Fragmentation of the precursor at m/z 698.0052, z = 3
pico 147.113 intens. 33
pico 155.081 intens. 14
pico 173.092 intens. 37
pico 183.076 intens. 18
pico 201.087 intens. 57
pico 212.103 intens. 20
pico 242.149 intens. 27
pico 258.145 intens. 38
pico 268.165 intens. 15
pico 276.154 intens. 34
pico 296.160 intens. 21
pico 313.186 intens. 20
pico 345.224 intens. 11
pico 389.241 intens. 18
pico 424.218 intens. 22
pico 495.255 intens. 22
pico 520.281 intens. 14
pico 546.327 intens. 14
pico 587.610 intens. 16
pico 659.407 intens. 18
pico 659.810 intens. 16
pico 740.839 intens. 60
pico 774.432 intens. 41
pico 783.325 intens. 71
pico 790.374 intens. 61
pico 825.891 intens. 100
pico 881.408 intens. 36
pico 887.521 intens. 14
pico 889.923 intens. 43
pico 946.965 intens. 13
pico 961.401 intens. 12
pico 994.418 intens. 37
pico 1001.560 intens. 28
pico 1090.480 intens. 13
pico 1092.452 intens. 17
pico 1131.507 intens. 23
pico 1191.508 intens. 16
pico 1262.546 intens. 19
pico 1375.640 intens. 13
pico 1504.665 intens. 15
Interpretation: EALQAVYARPNDDEMIEK 99%
Theoretical neutral mass: 2090.9943 Da; Bond coverage: 10 of 17; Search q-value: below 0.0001; From protein: Uncharacterized protein (B9G79_14555, A0A1Z3NB43); Location: 63-80; Residues whose order the peaks leave open: E1-A2, Y7-R9, P10-E14
Peak identities: 147.113 y1 | 173.092 a2 | 183.076 b2-H2O | 201.087 b2 | 212.103 internal PN | 242.149 internal LQ | 258.145 y2-H2O | 276.154 y2 | 296.160 b3-H2O | 313.186 internal ALQ | 389.241 y3 | 424.218 b4-H2O | 495.255 b5-H2O | 520.281 y4 | 740.839 y12++ | 790.374 y13++ | 825.891 y14++ | 881.408 y15-NH3++ | 889.923 y15++ | 1090.480 y9
Looks chimeric with: HVQSESDPNVNIDIGQTIK [z=3] - 546.327 y5 | 659.407 y6 | 774.432 y7 | 783.325 b7 | 887.521 y8 | 994.418 b9 | 1001.560 y9

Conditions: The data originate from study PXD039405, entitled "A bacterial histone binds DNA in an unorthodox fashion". Protease for the digest: trypsin. Dissociation method: HCD.